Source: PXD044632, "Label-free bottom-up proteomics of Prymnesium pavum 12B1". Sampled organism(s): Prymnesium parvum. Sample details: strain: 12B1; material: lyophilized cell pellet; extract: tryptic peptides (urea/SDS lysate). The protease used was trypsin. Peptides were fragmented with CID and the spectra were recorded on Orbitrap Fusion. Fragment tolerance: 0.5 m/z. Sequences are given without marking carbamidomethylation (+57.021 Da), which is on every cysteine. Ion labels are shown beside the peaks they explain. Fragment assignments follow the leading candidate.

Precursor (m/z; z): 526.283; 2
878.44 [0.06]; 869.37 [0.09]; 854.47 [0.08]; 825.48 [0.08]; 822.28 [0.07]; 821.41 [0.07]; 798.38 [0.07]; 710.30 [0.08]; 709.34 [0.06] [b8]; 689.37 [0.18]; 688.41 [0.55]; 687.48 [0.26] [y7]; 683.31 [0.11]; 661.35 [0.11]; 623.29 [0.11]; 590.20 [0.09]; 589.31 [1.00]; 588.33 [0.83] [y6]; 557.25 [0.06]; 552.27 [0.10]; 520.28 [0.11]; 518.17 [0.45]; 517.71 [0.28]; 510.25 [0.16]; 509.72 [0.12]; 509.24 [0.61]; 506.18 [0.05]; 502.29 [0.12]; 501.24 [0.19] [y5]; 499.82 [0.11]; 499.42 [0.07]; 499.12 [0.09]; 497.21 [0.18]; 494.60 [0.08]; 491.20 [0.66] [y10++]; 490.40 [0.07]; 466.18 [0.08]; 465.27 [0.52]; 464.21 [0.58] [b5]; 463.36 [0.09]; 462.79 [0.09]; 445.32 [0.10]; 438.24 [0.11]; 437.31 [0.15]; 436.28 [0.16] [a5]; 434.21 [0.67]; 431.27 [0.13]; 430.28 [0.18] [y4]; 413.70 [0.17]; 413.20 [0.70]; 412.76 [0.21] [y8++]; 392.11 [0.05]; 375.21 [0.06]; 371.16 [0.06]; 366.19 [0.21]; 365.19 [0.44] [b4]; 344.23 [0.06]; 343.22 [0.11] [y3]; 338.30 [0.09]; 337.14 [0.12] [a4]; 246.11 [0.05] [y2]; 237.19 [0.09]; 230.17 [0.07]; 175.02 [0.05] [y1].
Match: AGVHVSASPAR 99%
Mods: none; Elemental formula: C44H74N16O14; Calculated mass: 1050.5570 Da; Share of listed intensity explained: 30%; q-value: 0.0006; Source protein: Succinate--CoA ligase [ADP-forming] subunit alpha, mitochondrial (AB1Y20_003995, A0AB34J7W1); Protein positions: 279-289; Precursor neutral mass: 1050.551 Da; Stretches of unproven order: G2-V3